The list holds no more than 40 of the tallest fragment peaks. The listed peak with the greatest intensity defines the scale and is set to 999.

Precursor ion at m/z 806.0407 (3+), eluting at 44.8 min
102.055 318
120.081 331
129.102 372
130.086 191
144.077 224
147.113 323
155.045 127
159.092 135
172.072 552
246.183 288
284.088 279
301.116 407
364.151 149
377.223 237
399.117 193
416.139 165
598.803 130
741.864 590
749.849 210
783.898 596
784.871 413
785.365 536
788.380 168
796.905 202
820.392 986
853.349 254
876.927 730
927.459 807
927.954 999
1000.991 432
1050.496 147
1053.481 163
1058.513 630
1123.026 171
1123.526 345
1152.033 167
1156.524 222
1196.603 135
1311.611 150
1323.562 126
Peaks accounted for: y1 +K 147.113, y2 +V 246.183, y3 +M 377.223, y9 1196.603, y9 2+ 598.803, y10 +D 1311.611, y12 2+ +AW 784.871, y13 2+ +A 820.392, y14 2+ +L 876.927, y15 2+ +T 927.459, y16 2+ +F 1000.991, y17 2+ +D 1058.513, y18 2+ +E 1123.026, b2 +NG 172.072, b3 +E 301.116, b4 +D 416.139, y1-H2O 129.102, y1-NH3 130.086, b2-NH3 155.045, b3-NH3 284.088, b4-NH3 399.117, a2 144.077, internal DFT 364.151, immonium E 102.055, immonium F 120.081, immonium W 159.092, y15 2+ isotope 927.954, y18 2+ isotope 1123.526
Candidates, best first:
1) NGEDFTLAAWDWNRYAEMVK, probability 0.99
Mass error: +2.0 ppm | Intensity explained: 75% | Backbone bonds with an ion: 12 of 19 | Observed mass: 2415.100 Da

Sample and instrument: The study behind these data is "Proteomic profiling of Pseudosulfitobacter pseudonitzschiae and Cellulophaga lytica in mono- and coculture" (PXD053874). Organisms in this study: Cellulophaga lytica and Pseudosulfitobacter pseudonitzschiae. Recorded for this sample: material: cells from agar colonies; medium: RMAR agar (1.2% agar). enzyme=trypsin. Note that the data were acquired on Orbitrap Exploris 480 with HCD fragmentation.